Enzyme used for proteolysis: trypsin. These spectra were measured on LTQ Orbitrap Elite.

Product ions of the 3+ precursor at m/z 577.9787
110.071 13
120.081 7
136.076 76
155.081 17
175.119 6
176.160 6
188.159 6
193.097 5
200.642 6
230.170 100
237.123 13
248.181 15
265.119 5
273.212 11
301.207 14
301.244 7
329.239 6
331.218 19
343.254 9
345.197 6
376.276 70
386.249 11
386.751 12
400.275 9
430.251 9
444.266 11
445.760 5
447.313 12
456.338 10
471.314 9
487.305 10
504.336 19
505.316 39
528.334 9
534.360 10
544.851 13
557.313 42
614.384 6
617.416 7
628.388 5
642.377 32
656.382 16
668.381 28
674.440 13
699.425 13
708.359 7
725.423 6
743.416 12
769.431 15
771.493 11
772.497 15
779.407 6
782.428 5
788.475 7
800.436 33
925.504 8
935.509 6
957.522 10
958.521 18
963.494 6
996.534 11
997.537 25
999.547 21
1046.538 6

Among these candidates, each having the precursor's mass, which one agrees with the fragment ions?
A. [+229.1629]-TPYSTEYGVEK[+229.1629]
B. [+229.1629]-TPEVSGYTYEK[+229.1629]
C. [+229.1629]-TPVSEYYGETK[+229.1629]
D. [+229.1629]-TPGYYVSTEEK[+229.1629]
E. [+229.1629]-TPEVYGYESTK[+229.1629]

Candidate B, [+229.1629]-TPEVSGYTYEK[+229.1629]. Ion matches (b and y): 4 for A, 10 for B, 3 for C, 4 for D and 4 for E.

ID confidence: secure
Fragment annotation:
Imm-Y	136.08
whole tag	230.17
b1	331.22
y1	376.28
a2	400.28
y2-H2O	487.31
y2	505.32
b3	557.31
a4	628.39
b4	656.38
y3	668.38
b5	743.42
y4	769.43
b6-H2O	782.43
b6	800.44
a7	935.51
b7	963.49
b8-H2O	1046.54